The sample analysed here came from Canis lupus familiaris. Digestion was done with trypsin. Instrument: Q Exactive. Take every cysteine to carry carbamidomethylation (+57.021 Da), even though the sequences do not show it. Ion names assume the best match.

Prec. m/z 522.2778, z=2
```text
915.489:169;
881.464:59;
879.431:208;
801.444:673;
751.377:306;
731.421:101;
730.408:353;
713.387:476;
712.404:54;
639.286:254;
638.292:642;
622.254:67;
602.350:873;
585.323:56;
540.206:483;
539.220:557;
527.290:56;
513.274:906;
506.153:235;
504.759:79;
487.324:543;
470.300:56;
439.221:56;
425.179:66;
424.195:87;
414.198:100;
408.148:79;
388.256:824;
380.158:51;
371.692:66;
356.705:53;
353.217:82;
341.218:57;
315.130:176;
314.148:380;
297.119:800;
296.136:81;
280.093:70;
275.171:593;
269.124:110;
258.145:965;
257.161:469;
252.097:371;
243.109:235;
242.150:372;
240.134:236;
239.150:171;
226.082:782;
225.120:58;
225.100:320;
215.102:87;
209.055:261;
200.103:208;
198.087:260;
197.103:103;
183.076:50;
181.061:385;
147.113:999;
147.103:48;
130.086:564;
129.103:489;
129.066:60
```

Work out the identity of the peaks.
[(129.103, "y1-H2O"), (130.086, "y1-NH3"), (147.113, "y1"), (200.103, "internal AQ"), (215.102, "internal DV"), (225.100, "b2-H2O"), (226.082, "b2-NH3"), (242.150, "internal LQ"), (243.109, "b2"), (257.161, "y2-H2O"), (258.145, "y2-NH3"), (275.171, "y2"), (296.136, "b3-H2O"), (297.119, "b3-NH3"), (314.148, "b3"), (315.130, "internal AQD"), (341.218, "internal VLQ"), (356.705, "y6-H2O(2+)"), (388.256, "y3"), (414.198, "internal AQDV"), (424.195, "b4-H2O"), (425.179, "b4-NH3"), (470.300, "y4-NH3"), (487.324, "y4"), (513.274, "precursor-H2O(2+)"), (539.220, "b5-H2O"), (540.206, "b5-NH3"), (585.323, "y5-NH3"), (602.350, "y5"), (638.292, "b6-H2O"), (712.404, "y6-H2O"), (713.387, "y6-NH3"), (730.408, "y6"), (751.377, "b7-H2O"), (801.444, "y7"), (879.431, "b8-H2O"), (915.489, "y8")]

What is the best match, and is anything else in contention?
QNAQDVLQK
ID confidence: confident

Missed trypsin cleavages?
None were missed.

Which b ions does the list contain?
b2 and b3.

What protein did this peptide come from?
Laminin subunit beta-1 (LAMB1, A0A8C0PGS7), residues 1618 to 1626.

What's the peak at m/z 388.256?
mz=388.256; ion=y3; description=the last 3 residues (LQK), charge 1+